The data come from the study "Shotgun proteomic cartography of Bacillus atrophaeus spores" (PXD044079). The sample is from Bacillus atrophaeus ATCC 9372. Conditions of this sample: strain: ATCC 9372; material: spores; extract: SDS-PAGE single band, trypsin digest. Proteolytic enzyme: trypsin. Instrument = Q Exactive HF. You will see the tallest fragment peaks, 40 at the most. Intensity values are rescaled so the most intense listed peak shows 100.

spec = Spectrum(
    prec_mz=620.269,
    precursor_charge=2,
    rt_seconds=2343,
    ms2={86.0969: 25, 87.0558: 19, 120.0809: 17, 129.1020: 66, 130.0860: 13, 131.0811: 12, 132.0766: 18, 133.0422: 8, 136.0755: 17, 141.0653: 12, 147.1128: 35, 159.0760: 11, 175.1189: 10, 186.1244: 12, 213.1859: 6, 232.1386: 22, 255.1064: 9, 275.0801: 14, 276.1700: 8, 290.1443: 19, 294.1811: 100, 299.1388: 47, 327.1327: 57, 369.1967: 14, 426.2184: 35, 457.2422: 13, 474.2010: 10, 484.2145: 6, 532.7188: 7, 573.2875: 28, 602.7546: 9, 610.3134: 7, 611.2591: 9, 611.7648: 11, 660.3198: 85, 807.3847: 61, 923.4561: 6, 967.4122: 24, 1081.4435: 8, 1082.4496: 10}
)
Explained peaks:
imm N: 87.0558
imm F: 120.0809
a2: 131.0811
imm C(cam): 133.0422
b2-H2O: 141.0653
b2: 159.0760
y1: 175.1189
y2: 232.1386
b3-H2O: 255.1064
internal NC[+57.0215]: 275.0801
y3: 369.1967
y4: 426.2184
y8 2+: 484.2145
y9-NH3 2+: 532.7188
y5: 573.2875
precursor-H2O 2+: 611.2591
precursor-H2O 2+ iso1: 611.7648
y6: 660.3198
y7: 807.3847
y8: 967.4122
y9: 1081.4435
y9 iso1: 1082.4496
Best hit: GTNC[+57.0215]FSFGHGR
Estimated probability: 0.99
Molecular formula: C52H74N18O16S
Share of listed intensity explained: 48%
Backbone bonds with an ion: 9 of 10
From protein: Uncharacterized protein (BATR1942_03655, A0ABM5LV06)
Position in protein: 230-240
Protein's organism: Bacillus atrophaeus
Order taken from the database: G1-T2